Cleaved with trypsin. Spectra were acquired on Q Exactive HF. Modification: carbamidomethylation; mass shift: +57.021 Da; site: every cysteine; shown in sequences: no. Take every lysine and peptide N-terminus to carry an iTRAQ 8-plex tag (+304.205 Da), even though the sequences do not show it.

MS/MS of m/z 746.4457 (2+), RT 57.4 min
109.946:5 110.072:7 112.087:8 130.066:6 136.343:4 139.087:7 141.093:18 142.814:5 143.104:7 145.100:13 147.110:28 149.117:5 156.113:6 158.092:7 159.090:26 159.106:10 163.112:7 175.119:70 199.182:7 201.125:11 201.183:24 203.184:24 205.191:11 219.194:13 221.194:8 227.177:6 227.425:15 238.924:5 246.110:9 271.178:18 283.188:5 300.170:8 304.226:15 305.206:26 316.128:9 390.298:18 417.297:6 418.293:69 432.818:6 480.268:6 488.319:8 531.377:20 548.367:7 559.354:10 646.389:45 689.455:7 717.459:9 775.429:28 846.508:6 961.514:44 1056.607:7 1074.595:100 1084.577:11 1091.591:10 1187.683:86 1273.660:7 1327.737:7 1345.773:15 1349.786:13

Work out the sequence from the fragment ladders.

Precursor m/z 746.4457 at 2+ works out to 1490.877 Da neutral mass.

Beginning at water plus a proton (19.018), read the y ions from the C-terminus:
y1 175.119: +156.101 = R
y? 488.319: +313.200 = a gap, left open
y? 559.354: +71.035 = A
y? 646.389: +87.035 = S
y? 775.429: +129.040 = E
y? 961.514: +186.085 = W
y? 1074.595: +113.081 = L/I
Gap from the last y ion to MH+: 417.29 = L/I with the terminal +304.21

Reading the b ions from the N-terminus, with a proton (1.007) as the start:
b1 418.293: +417.286 = L/I with the terminal +304.21
b2 531.377: +113.084 = L/I
b3 717.459: +186.082 = W
b4 846.508: +129.049 = E
b? 1091.591: +245.083 = maybe M + N; order not shown
Interval from the last b ion to the full peptide (MH+ less H2O): 382.28 = a gap, left open

From b 1091.591, y 488.319 and the neutral mass: 87.02 = S
From b 1091.591, y 175.119 and the neutral mass: 226.18 = a gap consistent with L/I + L/I

Putting the steps together: LLWESAS[226.18]R. This is not a full sequence. Mass does not tell L from I, so L stands for either.

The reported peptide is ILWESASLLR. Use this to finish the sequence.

226.18 Da is LL, whose residues add up to 226.168.
The peptide's calculated mass is 1490.876 Da.

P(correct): 0.99
Annotated peaks: 175.119 is y1; 488.319 is y4; 559.354 is y5; 646.389 is y6; 775.429 is y7; 961.514 is y8; 1074.595 is y9; 418.293 is b1; 531.377 is b2; 717.459 is b3; 846.508 is b4; 1091.591 is b7; 158.092 is y1-NH3; 271.178 is y2-NH3; 390.298 is a1; 689.455 is a3; 199.182 is internal LL-CO; 201.125 is internal SL; 227.177 is internal LL; 246.110 is internal SAS; 300.170 is internal LW; 316.128 is internal WE; 112.087 is imm(R-NH3); 159.090 is imm(W)